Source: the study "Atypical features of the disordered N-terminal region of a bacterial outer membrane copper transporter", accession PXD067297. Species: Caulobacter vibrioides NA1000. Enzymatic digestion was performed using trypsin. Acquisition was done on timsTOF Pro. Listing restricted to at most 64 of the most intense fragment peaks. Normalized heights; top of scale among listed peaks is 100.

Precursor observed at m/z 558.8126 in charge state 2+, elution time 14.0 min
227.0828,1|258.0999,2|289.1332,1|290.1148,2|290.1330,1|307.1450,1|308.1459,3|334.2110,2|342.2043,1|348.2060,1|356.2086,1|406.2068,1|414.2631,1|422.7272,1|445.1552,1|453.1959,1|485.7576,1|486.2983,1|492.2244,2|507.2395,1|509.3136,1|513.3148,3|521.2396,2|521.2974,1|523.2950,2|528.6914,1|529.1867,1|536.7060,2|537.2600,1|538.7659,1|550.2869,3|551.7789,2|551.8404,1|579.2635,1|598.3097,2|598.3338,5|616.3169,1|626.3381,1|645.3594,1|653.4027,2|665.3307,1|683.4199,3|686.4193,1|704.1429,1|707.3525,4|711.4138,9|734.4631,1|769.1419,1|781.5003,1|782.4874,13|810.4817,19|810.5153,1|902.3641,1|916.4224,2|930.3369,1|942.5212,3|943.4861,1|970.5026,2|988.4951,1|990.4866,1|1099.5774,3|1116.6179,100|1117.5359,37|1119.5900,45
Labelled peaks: 307.1450 [y(2) +C(+57.02)K]; 406.2068 [y(3) +V]; 523.2950 [y(9)(2+)]; 598.3338 [b(6)]; 711.4138 [b(7) +L]; 356.2086 [b(7)(2+)]; 810.4817 [b(8) +V]; 970.5026 [b(9) +C(+57.02)]; 485.7576 [b(9)(2+)]; 289.1332 [y(2)-H2O]; 290.1148 [y(2)-NH3]; 683.4199 [a(7)]; 782.4874 [a(8)]; 942.5212 [a(9)]; 1116.6179 [prec]
Putative IDs:
#1 ATRPATLVC(+57.02)K 90%
Molecular formula: C47H85N15O14S
Calculated mass: 1115.6121 Da
Intensity explained: 52%
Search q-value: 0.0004
Protein: Glycosyltransferase (CCNA_01068, A0A0H3C787)
Species: Caulobacter vibrioides
Order not shown by the fragments: T2-T6